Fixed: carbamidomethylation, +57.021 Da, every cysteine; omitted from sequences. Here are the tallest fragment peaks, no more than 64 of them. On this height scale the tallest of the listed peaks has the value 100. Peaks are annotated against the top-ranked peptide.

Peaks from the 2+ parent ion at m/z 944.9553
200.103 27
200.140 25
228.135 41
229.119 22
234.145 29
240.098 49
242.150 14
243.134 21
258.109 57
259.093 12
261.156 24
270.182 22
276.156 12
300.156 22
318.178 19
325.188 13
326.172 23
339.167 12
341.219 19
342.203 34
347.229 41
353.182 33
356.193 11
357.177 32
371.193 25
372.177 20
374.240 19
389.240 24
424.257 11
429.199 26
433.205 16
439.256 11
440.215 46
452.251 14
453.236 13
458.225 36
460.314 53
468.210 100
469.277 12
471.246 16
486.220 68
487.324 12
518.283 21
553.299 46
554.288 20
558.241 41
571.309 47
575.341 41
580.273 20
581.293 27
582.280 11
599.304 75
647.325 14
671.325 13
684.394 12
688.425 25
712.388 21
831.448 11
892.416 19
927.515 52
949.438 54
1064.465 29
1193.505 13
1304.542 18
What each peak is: 261.16 = y2, 318.18 = y3, 433.21 = y4, 580.27 = y5, 892.42 = y8, 949.44 = y9, 1064.47 = y10, 1193.51 = y11, 270.18 = b3, 341.22 = b4, 469.28 = b5, 1304.54 = y12-NH3, 452.25 = b5-NH3
Peptide call: VGIAQVQEN[+0.9840]GPSQFDGNK
Match probability: 0.99
Runners-up: none close
Modified residues: deamidation on N9 | Formula: C80H125N23O30 | Precursor mass error: -0.1 ppm | Bond coverage: 11 of 17 | Source protein: Fusobacterium outer membrane protein family (HMPREF0397_1154, D5RD69) | Residues: 308-325 | Measured neutral mass: 1887.896 Da | Order not shown by the fragments: V1-I3, V6-Q7, P11-Q13, N17-K18

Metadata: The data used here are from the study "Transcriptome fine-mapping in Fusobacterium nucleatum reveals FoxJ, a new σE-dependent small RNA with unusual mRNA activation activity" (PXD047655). Species sampled: Fusobacterium nucleatum subsp. nucleatum ATCC 23726. Sample conditions: strain: ATCC 23726; material: cells; genome: NZ_CP028109.1. The proteins had been digested by trypsin. MS instrument: Orbitrap Fusion | fragmentation: HCD.